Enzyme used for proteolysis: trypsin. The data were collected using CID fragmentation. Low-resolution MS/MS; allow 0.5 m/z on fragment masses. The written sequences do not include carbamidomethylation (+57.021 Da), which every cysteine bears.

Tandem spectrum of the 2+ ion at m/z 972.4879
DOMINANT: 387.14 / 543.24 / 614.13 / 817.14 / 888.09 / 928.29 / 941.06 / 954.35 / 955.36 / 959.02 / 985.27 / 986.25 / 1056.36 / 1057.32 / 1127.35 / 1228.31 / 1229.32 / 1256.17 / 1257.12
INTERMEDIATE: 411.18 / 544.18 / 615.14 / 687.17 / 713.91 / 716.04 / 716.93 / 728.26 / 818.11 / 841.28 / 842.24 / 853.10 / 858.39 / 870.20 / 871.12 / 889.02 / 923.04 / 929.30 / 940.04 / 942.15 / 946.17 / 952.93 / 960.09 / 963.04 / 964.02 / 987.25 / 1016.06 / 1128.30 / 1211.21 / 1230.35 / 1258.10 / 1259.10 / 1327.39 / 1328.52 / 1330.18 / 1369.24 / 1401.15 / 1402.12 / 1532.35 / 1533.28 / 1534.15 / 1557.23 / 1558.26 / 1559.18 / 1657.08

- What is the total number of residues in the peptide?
  Its length is 20 residues.

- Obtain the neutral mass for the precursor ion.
  1942.961 Da, from (m/z − 1.00728) × 2.

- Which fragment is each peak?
  387.14 = y3+ | 543.24 = y5+ | 614.13 = y6+ | 841.28 = y8+ | 928.29 = y9+ | 985.27 = y10+ | 1056.36 = y11+ | 1127.35 = y12+ | 1228.31 = y13+ | 1327.39 = y14+ | 716.04 = b7+ | 817.14 = b8+ | 888.09 = b9+ | 959.02 = b10+ | 1016.06 = b11+ | 1330.18 = b14+ | 870.20 = b9-H2O+ | 941.06 = b10-H2O+ | 963.04 = precursor-H2O++ | 544.18 = y5+ isotope | 615.14 = y6+ isotope | 716.93 = b7+ isotope | 818.11 = b8+ isotope | 871.12 = b9-H2O+ isotope | 889.02 = b9+ isotope | 929.30 = y9+ isotope | 942.15 = b10-H2O+ isotope | 960.09 = b10+ isotope | 986.25 = y10+ isotope | 1057.32 = y11+ isotope | 1128.30 = y12+ isotope | 1328.52 = y14+ isotope

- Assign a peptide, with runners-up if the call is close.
  ADGDEEVTAAGSNIAGVVLR [99%]

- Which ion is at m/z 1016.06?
  At m/z 1016.06: b11+, corresponding to the first 11 residues (ADGDEEVTAAG), charge 1+.